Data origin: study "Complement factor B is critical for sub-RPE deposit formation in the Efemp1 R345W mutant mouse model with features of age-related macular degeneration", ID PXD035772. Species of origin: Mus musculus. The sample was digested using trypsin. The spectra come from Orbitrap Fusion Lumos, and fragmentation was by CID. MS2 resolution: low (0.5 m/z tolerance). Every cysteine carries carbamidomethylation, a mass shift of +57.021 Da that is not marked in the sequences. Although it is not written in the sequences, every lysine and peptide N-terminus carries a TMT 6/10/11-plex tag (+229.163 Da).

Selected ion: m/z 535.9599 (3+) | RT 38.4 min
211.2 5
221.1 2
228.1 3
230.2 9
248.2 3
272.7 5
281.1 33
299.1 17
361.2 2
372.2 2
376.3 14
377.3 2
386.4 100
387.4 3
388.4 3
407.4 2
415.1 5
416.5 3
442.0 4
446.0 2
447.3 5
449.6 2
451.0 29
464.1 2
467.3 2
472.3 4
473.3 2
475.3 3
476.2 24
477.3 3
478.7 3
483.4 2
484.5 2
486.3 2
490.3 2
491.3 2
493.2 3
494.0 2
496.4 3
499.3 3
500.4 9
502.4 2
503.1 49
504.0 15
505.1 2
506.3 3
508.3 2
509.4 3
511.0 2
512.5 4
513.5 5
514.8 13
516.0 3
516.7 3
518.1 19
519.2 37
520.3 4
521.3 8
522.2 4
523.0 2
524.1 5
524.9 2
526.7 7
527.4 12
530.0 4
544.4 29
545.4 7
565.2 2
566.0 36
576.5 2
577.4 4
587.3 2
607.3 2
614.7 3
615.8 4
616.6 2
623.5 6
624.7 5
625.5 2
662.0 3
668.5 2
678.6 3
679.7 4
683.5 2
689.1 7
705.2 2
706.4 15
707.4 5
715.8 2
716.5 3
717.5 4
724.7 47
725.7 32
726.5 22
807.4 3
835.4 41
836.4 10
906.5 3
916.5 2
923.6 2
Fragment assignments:
376.3 y1 +K
447.3 y2 +A
544.4 y3 +P
386.4 y5++ +AR
451.0 y6++ +E
566.0 y8++ +TE
361.2 b1 +M
476.2 b2 +D
577.4 b3 +T
706.4 b4 +E
835.4 b5 +E
906.5 b6 +A
527.4 y3-NH3
377.3 y1 13C
477.3 b2 13C
545.4 y3 13C
707.4 b4 13C
836.4 b5 13C
Sequence: MDTEEARPAK
Match confidence: almost certain, 99%
Other candidates: none
Modified residues: only the fixed ones
Formula: C62[13C]8H118N16[15N]2O22S
Theoretical neutral mass: 1604.8598 Da
Precursor error: -1.2 ppm
Intensity explained: 40%
Bonds covered: 9 of 9
Protein match: RNA-binding protein PNO1 (Pno1, Q9CPS7)
Position in protein: 43-52
Observed mass: 1604.858 Da
Residues the ladder does not order: none